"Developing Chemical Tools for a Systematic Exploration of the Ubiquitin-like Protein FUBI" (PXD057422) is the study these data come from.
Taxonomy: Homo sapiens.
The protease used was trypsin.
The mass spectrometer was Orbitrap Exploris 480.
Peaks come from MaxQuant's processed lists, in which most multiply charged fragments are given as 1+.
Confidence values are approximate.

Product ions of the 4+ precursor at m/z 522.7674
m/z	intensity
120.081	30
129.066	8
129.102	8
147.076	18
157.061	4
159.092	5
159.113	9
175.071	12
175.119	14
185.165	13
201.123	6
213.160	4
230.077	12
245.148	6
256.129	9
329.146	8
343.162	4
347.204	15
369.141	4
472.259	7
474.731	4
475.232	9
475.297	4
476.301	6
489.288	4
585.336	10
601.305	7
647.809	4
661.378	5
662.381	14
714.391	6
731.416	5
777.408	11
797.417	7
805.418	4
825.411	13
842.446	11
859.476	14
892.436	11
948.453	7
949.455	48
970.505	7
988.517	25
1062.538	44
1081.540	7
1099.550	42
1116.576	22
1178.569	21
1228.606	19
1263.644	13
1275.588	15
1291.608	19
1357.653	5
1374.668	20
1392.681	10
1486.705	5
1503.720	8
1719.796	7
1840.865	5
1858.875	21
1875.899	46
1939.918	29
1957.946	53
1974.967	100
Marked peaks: 175.119 y1 +R | 489.288 y4 +SAR | 245.148 y4 2+ | 731.416 y6 +LE | 859.476 y7 +Q | 988.517 y8 +E | 1116.576 y9 +Q | 1263.644 y10 +F | 1392.681 y11 +E | 1503.720 y12 +Q[Ammonia-loss] | 1719.796 y14 +SE | 1875.899 y15 +R | 1974.967 y16 +V | 213.160 b2 +IV | 585.336 b5 +RSE | 825.411 b7 +Q[Ammonia-loss]E | 472.259 y4-NH3 | 601.305 y5-NH3 | 714.391 y6-NH3 | 842.446 y7-NH3 | 970.505 y8-H2O | 1099.550 y9-NH3 | 1374.668 y11-H2O | 1486.705 y12-NH3 | 1858.875 y15-NH3 | 1957.946 y16-NH3 | 185.165 a2 | 797.417 a7 | 120.081 F immonium
Suggested sequence: IVRSEQ[Ammonia-loss]EFQEQLESARR
ID confidence: very likely, 90%
Runners-up: none close
Elemental formula: C88H142N28O31
Monoisotopic mass: 2087.0396 Da
Mass error: +0.4 ppm
Matched intensity: 56%
Bonds covered: 12 of 16